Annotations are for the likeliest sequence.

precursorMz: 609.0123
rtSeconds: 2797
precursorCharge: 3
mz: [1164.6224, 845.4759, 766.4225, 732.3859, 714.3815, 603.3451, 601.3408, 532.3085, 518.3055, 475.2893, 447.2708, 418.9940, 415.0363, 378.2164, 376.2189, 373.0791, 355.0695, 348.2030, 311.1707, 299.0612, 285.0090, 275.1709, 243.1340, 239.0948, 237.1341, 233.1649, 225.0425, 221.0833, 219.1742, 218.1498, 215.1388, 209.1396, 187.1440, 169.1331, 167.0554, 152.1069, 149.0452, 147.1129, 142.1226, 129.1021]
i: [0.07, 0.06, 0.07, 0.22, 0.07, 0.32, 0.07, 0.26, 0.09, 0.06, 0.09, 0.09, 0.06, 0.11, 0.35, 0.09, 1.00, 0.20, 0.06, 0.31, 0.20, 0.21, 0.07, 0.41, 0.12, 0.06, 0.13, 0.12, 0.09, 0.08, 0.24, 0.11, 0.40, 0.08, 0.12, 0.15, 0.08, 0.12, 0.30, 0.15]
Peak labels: y1 at 147.1129, y2 at 218.1498, y3 at 275.1709, y4 at 376.2189, y5 at 475.2893, y6 at 532.3085, y7 at 603.3451, y8 at 732.3859, y9 at 845.4759, y12 at 1164.6224, b2 at 215.1388, y1-H2O at 129.1021, y8-H2O at 714.3815, a2 at 187.1440, internal PLH at 348.2030, internal PLHV at 447.2708, internal PLHVA at 518.3055
Putative peptide: LTPLHVATFIEAGVTGAK
Chance of being right: 99%
PTMs: none
Calculated monoisotopic mass: 1824.0145 Da
Cleavages seen: 11 of 17
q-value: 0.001
Source protein: 4-hydroxy-tetrahydrodipicolinate synthase (dapA, A0A3G8M6E5)
Stretches of unproven order: L1-T2, P3-V6, A7-F9

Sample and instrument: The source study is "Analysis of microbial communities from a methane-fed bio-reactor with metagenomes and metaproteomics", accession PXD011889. The sample: organism: bioreactor microbial community (Methylocystis, Pseudoxanthomonas, Meiothermus); treatment: methane with selenate as electron acceptor. Proteins were proteolysed with trypsin. The mass spectrometer used was Q Exactive Plus, with HCD as the fragmentation method.